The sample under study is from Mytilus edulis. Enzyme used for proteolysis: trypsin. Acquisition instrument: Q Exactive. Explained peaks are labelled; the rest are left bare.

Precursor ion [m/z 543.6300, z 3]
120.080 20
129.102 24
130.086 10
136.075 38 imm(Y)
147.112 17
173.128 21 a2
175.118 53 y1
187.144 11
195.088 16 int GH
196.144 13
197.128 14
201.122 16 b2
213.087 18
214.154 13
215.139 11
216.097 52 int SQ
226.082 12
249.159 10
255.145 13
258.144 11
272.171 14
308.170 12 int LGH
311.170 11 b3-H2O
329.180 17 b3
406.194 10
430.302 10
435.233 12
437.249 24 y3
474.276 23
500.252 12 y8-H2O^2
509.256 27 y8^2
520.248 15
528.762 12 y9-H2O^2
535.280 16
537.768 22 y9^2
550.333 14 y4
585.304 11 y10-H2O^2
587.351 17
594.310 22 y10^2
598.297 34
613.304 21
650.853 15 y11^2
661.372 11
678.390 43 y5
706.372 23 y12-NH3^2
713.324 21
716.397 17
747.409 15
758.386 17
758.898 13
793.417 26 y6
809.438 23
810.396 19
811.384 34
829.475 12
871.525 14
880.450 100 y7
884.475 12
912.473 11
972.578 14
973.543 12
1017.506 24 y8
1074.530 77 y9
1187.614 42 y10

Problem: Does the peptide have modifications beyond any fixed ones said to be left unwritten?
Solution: No, there is none to report.

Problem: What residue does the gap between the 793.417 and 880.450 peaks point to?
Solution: With a residue mass of 87.032, serine (S) matches the gap of 87.033.

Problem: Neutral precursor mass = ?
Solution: Mass (neutral) 1627.868 Da, computed as (m/z − 1.00728) × 3.

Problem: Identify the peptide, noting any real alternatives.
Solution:
1) LSQILGHSDQLYVR (99%)

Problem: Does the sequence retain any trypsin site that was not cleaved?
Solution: Count: 0.

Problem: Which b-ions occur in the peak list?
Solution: b2 and b3.

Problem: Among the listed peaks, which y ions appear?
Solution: y1, y3, y4, y5, y6, y7, y8, y9, y10 and y11.